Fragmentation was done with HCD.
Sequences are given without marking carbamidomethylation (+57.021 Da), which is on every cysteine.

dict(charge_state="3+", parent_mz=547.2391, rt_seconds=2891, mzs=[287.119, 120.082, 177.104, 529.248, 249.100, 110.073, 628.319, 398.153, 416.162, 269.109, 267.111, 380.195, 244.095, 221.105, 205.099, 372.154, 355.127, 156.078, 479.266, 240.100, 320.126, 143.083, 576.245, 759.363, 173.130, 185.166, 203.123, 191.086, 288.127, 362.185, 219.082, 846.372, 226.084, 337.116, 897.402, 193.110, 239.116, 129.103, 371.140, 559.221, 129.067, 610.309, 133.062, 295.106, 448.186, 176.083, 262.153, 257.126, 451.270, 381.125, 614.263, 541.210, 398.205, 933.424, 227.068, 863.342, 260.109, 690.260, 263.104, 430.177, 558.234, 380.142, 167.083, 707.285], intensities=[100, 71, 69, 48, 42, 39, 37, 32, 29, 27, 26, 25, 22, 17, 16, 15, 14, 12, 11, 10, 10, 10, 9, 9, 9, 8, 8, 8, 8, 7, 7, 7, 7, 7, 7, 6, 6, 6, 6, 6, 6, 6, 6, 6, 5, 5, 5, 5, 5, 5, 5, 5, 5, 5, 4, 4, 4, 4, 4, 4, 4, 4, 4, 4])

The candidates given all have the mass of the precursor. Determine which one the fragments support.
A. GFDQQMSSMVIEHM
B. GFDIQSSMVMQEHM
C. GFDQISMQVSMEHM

GFDQQMSSMVIEHM, candidate A. The b and y ions that match come to 11 for A, 4 for B and 5 for C.

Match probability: 99%
Marked peaks:
110.073  imm H
120.082  imm F
177.104  a2
191.086  int. MS-CO
205.099  b2
219.082  int. MS
239.116  int. EH-CO
244.095  int. DQ
249.100  int. EH-H2O
257.126  int. QQ
260.109  int. QM
263.104  int. FD
267.111  int. EH
269.109  y2-H2O
287.119  y2
320.126  b3
362.185  int. IEH-H2O
372.154  int. DQQ
380.195  int. IEH
398.153  y3-H2O
416.162  y3
430.177  b4-H2O
448.186  b4
479.266  int. VIEH
529.248  y4
558.234  b5-H2O
559.221  b5-NH3
576.245  b5
610.309  y5-H2O
628.319  y5
690.260  b6-NH3
707.285  b6
759.363  y6
863.342  b8-H2O
933.424  y8